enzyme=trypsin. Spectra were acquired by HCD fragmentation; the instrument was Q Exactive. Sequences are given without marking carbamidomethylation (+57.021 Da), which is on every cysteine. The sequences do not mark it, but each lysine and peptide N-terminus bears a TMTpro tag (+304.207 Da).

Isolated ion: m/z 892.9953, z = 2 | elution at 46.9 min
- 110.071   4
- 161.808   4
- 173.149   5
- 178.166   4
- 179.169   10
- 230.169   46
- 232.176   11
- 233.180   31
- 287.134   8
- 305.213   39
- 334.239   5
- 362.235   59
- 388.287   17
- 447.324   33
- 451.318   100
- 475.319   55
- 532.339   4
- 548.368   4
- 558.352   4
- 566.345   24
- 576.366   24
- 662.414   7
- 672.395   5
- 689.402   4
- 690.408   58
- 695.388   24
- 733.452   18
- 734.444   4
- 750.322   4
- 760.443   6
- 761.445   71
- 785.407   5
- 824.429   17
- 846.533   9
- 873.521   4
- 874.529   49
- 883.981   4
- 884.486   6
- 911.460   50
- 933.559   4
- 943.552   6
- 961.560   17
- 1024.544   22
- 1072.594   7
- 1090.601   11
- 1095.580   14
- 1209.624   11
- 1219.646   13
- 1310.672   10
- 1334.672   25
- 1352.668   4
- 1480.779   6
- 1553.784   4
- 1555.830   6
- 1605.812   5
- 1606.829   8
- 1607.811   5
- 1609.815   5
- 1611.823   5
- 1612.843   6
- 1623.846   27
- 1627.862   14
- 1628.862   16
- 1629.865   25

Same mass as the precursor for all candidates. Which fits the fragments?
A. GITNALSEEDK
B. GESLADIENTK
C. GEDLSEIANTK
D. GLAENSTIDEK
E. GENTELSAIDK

Select A (GITNALSEEDK).

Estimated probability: 0.99
Identified fragments:
- 287.13: int TNA
- 305.21: intact tag
- 334.24: a1
- 362.24: b1
- 447.32: a2
- 451.32: y1
- 475.32: b2
- 548.37: a3
- 558.35: b3-18
- 566.35: y2
- 576.37: b3
- 662.41: a4
- 672.40: b4-18
- 690.41: b4
- 695.39: y3
- 733.45: a5
- 761.45: b5
- 824.43: y4
- 846.53: a6
- 874.53: b6
- 883.98: parent-18^2
- 884.49: parent-17^2
- 911.46: y5
- 943.55: b7-18
- 961.56: b7
- 1024.54: y6
- 1072.59: b8-18
- 1090.60: b8
- 1095.58: y7
- 1209.62: y8
- 1219.65: b9
- 1310.67: y9
- 1334.67: b10